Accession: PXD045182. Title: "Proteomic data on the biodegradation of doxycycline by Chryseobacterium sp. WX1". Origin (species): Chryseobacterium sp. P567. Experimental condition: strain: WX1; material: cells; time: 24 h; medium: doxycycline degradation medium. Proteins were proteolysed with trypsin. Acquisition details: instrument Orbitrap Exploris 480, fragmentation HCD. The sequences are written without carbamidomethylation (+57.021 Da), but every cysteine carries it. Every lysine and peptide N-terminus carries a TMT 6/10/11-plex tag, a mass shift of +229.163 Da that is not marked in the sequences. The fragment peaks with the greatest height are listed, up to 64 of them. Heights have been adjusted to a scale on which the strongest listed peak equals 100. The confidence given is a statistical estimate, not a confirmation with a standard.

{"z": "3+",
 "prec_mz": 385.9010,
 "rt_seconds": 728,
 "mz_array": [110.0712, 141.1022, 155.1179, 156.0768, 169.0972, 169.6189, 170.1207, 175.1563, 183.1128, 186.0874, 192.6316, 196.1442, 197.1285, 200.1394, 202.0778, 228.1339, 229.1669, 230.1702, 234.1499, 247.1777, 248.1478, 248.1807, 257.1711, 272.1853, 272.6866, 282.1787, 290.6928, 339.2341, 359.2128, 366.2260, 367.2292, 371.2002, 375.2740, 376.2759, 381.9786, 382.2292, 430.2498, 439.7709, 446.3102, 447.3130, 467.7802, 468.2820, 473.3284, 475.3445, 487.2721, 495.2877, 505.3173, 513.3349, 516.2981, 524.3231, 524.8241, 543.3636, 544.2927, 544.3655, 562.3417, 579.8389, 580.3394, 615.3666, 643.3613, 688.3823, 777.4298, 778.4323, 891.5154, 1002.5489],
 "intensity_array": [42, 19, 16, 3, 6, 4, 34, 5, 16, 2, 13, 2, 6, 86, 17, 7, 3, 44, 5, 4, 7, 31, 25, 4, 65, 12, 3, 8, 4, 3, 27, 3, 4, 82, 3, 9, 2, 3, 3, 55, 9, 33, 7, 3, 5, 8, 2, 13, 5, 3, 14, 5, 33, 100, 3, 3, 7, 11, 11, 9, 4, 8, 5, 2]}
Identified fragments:
110.0712	Imm-H
186.0874	internal AGG
230.1702	whole tag
257.1711	y2^2
359.2128	b1
376.2759	y1
430.2498	b2
487.2721	b3
513.3349	y2
516.2981	a4
544.2927	b4
615.3666	a5
643.3613	b5
What it could be:
1. EAGGVHK, probability 98%
Mods: only the fixed ones
Formula: C45[13C]8H88N12[15N]2O14
Theoretical neutral mass: 1154.6814 Da
Mass error: -0.2 ppm
Intensity explained: 28%
Bonds covered: 6 of 6
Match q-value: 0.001
Protein: Thioredoxin reductase (trxB, A0A411DKR9)
Residues: 92-98
Residues whose order the peaks leave open: none